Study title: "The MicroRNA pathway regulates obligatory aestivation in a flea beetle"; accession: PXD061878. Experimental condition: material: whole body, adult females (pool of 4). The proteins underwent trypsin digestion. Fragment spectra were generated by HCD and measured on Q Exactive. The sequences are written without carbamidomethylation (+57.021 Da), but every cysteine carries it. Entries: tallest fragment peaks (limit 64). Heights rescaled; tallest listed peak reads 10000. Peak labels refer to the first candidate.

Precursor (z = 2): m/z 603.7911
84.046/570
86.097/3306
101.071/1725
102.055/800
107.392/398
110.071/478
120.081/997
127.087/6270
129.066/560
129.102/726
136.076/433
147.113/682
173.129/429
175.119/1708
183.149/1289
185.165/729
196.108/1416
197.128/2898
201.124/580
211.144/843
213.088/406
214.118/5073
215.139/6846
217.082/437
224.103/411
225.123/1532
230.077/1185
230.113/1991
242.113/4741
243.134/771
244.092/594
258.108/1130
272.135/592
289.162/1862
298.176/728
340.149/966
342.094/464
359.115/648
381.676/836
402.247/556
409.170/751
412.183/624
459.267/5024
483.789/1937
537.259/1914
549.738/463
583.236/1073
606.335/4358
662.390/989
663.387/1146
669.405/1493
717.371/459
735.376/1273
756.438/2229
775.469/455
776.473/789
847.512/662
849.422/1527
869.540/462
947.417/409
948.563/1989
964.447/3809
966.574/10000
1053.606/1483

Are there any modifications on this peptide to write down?
The answer is no.

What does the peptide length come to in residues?
Its length is 10 residues.

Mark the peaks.
215.14 -> a2, 459.27 -> y4, 606.34 -> y5, 964.45 -> y8, 86.10 -> immonium L/I, 289.16 -> y2, 175.12 -> y1, 225.12 -> b2-H2O, 849.42 -> y7, 735.38 -> y6, 583.24 -> b5-H2O, 120.08 -> immonium F, 340.15 -> b3-H2O, 102.06 -> a1, 243.13 -> b2, 272.14 -> y2-NH3, 84.05 -> immonium E-H2O, 402.25 -> y3, 717.37 -> y6-H2O, 947.42 -> y8-NH3

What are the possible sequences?
- EIDNEFGINR | almost certain

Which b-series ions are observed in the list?
b2.

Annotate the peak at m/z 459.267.
The ion at m/z 459.267 is y4, corresponding to the last 4 residues (GINR), charge 1+.

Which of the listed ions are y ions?
y1, y2, y3, y4, y5, y6, y7 and y8.